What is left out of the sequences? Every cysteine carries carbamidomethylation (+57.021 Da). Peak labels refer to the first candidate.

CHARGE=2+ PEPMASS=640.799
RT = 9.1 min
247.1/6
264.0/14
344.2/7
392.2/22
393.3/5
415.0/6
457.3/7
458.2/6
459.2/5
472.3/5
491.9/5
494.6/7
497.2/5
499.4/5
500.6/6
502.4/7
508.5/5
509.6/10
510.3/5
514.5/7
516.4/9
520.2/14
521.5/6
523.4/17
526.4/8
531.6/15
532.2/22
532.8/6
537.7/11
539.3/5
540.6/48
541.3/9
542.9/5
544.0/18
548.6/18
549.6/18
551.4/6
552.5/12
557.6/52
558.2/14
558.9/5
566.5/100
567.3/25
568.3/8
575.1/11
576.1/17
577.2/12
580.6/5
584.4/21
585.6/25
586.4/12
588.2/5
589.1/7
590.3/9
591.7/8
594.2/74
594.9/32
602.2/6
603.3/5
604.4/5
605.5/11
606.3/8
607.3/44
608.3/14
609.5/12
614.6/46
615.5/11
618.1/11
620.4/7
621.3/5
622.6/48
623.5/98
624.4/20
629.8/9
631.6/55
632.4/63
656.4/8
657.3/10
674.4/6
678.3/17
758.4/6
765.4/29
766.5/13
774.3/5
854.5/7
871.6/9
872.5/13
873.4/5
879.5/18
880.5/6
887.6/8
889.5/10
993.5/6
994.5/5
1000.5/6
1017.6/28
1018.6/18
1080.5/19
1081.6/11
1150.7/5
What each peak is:
mz,ion
264.0,y2
392.2,y3
520.2,y4
607.3,y5
678.3,y6
765.4,y7
879.5,y8
993.5,y9
1080.5,y10
540.6,y10++
584.4,y11++
516.4,b5
603.3,b6
674.4,b7
889.5,b9
1017.6,b10
566.5,b11++
247.1,y2-NH3
502.4,y4-H2O
590.3,y5-NH3
499.4,b5-NH3
586.4,b6-NH3
656.4,b7-H2O
657.3,b7-NH3
872.5,b9-NH3
1000.5,b10-NH3
631.6,precursor-H2O++
393.3,y3 isotope
608.3,y5 isotope
766.5,y7 isotope
873.4,b9-NH3 isotope
880.5,y8 isotope
994.5,y9 isotope
1018.6,b10 isotope
1081.6,y10 isotope
Rank 1: LSSNNSASQKNM [confident, 99%]
Modifications: none | Molecular formula: C49H85N17O21S | Calculated mass: 1279.5827 Da | Matched intensity: 39% | Cleavages seen: 11 of 11 | From protein: Flagellin (hag, P02968) | Protein's organism: Bacillus subtilis | Residues whose order the peaks leave open: none

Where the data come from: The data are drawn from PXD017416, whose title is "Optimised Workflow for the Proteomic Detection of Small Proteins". Origin (species): Bacillus subtilis subsp. subtilis str. 168. Sample details: strain: 168 trp+; material: cells (intracellular proteins); extract: Arg-C digest; method: LTQ Orbitrap Elite, CID. Peptide fragmentation: CID. Fragment masses are of low resolution, good to about 0.5 m/z.